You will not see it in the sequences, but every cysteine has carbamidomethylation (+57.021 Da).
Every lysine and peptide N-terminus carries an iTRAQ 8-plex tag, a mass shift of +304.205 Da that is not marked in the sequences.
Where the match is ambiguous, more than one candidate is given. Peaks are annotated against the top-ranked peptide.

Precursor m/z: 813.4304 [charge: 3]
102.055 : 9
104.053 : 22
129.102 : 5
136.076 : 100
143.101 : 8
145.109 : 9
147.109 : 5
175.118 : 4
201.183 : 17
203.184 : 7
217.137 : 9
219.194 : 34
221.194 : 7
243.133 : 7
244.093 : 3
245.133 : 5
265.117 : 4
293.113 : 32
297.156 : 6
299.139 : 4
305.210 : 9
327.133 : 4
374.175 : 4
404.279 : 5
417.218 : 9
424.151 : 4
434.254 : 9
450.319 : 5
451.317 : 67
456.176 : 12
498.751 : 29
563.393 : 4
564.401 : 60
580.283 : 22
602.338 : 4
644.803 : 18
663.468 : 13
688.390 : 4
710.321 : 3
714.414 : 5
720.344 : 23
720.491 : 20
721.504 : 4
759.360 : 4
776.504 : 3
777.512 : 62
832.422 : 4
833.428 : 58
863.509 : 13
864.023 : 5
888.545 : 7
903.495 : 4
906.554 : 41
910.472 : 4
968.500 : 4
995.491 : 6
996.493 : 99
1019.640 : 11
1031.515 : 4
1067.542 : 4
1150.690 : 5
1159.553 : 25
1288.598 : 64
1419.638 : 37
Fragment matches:
136.076  immonium Y
996.493  b6
451.317  y1
1288.598  b8
777.512  y5
564.401  y2
833.428  b5
906.554  y6
1419.638  b9
293.113  int YE
1159.553  b7
720.344  b4
104.053  immonium M
720.491  y4
663.468  y3
456.176  int YYE
1019.640  y7
102.055  immonium E
305.210  tag ion
217.137  int MI-28
434.254  b1
243.133  int IE
888.545  y6-18
245.133  int MI
327.133  int YY
265.117  int YE-28
374.175  int EMI
424.151  int YEM
968.500  a6
299.139  int YY-28
244.093  int EGG
Potential peptides:
1. EGNDLYYEMIEGGVIK (prob. 0.99)
Modified residues: only the fixed ones | Formula: C95[13C]14H172N24[15N]2O34S | Theoretical neutral mass: 2437.2660 Da | Share of listed intensity explained: 75% | Protein's organism: Phaeodactylum tricornutum | Order taken from the database: G2-D4

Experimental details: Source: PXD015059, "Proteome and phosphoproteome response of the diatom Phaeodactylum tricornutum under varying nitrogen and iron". This sample is of Phaeodactylum tricornutum origin. Proteins were proteolysed with trypsin. The instrument used was LTQ Orbitrap Velos.